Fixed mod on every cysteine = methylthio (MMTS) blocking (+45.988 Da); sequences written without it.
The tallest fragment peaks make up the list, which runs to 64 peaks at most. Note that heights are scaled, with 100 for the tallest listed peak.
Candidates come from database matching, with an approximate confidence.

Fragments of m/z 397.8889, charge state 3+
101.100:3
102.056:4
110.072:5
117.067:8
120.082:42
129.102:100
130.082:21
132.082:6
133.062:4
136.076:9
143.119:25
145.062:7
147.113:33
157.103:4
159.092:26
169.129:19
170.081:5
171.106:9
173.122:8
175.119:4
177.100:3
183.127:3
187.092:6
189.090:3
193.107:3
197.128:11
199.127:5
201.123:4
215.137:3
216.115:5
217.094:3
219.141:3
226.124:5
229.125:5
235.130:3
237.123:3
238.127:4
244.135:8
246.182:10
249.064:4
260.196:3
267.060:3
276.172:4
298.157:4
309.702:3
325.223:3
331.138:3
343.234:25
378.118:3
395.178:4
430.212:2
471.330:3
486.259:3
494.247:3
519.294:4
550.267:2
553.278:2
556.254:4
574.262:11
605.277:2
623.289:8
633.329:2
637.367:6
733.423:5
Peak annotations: [(117.067, "a2+"), (120.082, "imm. F"), (129.102, "y1-H2O+"), (145.062, "b2+"), (147.113, "y1+"), (159.092, "imm. W"), (246.182, "y2+"), (309.702, "y5++"), (325.223, "y3-H2O+"), (331.138, "b3+"), (343.234, "y3+"), (430.212, "internal-WKD"), (471.330, "y4+"), (519.294, "internal-KDFK"), (556.254, "b5-H2O+"), (574.262, "b5+"), (733.423, "y6+")]
Rank 1: SGWKDFKPVK
Est. probability: 99%
Molecular formula: C57H86N14O14
Share of listed intensity explained: 53%
Cleavages seen: 8 of 9
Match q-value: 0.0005
Precursor neutral mass: 1190.645 Da
Order not fixed by the main ion series: S1-G2

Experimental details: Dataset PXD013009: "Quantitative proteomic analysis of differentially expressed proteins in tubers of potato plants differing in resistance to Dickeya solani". Biological source: Solanum tuberosum. The sample: material: tuber tissue. The proteins underwent trypsin digestion. Data were collected on Q Exactive.